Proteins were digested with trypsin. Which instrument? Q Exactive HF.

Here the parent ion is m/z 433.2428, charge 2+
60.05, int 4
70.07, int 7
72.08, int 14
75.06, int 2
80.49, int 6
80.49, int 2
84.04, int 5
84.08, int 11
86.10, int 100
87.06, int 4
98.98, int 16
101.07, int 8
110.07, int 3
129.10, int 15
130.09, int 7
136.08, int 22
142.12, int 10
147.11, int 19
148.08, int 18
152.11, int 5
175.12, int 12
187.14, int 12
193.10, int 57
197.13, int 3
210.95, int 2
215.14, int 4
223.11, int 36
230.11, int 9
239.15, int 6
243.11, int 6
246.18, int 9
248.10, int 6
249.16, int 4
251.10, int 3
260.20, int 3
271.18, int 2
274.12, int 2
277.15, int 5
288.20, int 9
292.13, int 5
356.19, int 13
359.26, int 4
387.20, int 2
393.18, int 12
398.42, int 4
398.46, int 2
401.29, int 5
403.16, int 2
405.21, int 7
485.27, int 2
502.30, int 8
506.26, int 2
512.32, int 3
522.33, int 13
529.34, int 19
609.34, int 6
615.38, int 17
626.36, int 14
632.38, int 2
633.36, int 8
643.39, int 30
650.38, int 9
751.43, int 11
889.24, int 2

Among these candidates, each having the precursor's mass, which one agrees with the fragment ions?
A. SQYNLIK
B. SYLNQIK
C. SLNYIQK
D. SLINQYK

Answer: B

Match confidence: 0.90
What each peak is:
a1: 60.05
Imm-Q-NH3: 84.04
Imm-K-NH3: 84.08
Imm-L/I: 86.10
Imm-N: 87.06
Imm-Q: 101.07
y1-H2O: 129.10
y1-NH3: 130.09
Imm-Y: 136.08
y1: 147.11
a2: 223.11
b2: 251.10
y2: 260.20
LNQ internal: 356.19
y4-NH3: 485.27
y4: 502.30
y5: 615.38
Likely interfering peptide: LTQYIVK, 2+, precursor 432.76. Ions: b2 215.14, y2 246.18, y3 359.26, b4 506.26, y4 522.33, y5 650.38, y6 751.43